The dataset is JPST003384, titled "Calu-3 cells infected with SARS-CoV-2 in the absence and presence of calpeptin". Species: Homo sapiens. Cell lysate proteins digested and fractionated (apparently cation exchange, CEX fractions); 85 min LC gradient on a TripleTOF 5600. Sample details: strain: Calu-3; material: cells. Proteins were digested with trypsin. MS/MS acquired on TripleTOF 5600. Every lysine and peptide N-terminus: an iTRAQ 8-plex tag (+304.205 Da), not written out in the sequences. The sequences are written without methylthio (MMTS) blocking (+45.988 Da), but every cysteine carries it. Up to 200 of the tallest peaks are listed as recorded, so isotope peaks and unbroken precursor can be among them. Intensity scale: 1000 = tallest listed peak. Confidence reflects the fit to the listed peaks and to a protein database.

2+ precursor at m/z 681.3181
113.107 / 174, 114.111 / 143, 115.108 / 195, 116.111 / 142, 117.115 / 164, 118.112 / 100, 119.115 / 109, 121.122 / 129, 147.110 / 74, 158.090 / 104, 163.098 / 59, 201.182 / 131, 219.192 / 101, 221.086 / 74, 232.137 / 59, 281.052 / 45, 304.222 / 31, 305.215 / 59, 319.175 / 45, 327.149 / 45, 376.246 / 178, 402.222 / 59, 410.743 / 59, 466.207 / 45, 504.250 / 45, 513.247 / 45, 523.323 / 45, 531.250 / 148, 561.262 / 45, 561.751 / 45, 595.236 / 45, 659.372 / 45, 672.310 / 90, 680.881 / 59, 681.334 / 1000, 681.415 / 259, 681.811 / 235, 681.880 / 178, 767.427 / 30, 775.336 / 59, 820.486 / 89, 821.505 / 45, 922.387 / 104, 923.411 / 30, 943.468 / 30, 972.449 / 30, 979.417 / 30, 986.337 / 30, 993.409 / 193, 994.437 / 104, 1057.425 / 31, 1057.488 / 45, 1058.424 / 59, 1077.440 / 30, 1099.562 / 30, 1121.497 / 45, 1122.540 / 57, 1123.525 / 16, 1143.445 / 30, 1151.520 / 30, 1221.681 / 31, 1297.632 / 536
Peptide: AFEDEM(ox)SGR
Conf.: confident, 99%
Chemical formula: C49[13C]7H88N15[15N]O21S
Calculated monoisotopic mass: 1360.6236 Da
Mass error: -1.4 ppm
Matched intensity: 32%
Bonds covered: 5 of 8
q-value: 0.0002
Source protein: Spectrin beta chain, non-erythrocytic 1 (SPTBN1, Q01082)
Residues: 682-690
Observed mass: 1360.622 Da
Fragment ions: 113.11 tag reporter, 114.11 tag reporter, 115.11 tag reporter, 116.11 tag reporter, 117.12 tag reporter, 118.11 tag reporter, 119.12 tag reporter, 121.12 tag reporter, 158.09 y1-NH3, 232.14 y2, 305.22 whole tag, 319.18 y3, 376.25 b1, 466.21 y4, 523.32 b2, 531.25 y5-CH4SO, 672.31 precursor-H2O 2+, 922.39 y8-CH4SO, 1123.53 b8-CH4SO